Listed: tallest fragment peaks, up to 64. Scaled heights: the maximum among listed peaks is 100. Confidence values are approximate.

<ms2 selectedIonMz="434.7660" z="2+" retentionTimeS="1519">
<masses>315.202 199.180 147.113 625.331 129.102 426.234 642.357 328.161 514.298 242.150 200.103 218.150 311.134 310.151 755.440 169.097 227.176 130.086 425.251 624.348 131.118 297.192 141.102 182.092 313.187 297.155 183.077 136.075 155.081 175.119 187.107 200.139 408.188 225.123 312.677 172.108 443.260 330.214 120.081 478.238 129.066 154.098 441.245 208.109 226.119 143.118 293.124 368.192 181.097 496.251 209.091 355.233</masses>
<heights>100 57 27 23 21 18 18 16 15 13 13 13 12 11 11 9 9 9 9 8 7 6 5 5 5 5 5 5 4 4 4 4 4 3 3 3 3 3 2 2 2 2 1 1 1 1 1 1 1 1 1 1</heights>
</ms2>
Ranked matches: {"ILQAQPAK": "99%"}
PTMs: none | Molecular formula: C39H69N11O11 | Calculated mass: 867.5178 Da | Error: -0.4 ppm | Explained intensity: 82% | Bond coverage: 7 of 7 | Source protein: Surface antigen, putative (TDE_2735, Q73J41) | Species: Treponema denticola | Precursor neutral mass: 867.517 Da | Order taken from the database: none
Peak labels:
- y1, 147.113
- y2, 218.150
- y3, 315.202
- y4, 443.260
- y5, 514.298
- y6, 642.357
- y7, 755.440
- b2, 227.176
- b3, 355.233
- y1-H2O, 129.102
- y1-NH3, 130.086
- y2-H2O, 200.139
- y3-H2O, 297.192
- y4-H2O, 425.251
- y4-NH3, 426.234
- y6-NH3, 625.331
- a2, 199.180
- int PA-CO, 141.102
- int PA, 169.097
- int QA-CO, 172.108
- int QA, 200.103
- int QP, 226.119
- int LQ, 242.150
- int AQP, 297.155
- int LQA, 313.187
- int QAQ, 328.161
- int AQPA, 368.192
- int LQAQ, 441.245

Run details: Origin (species): Treponema denticola ATCC 35405. Experimental condition: strain: ATCC 35405. The protein sample was treated with trypsin for digestion. Measurements were performed with Q Exactive as the instrument.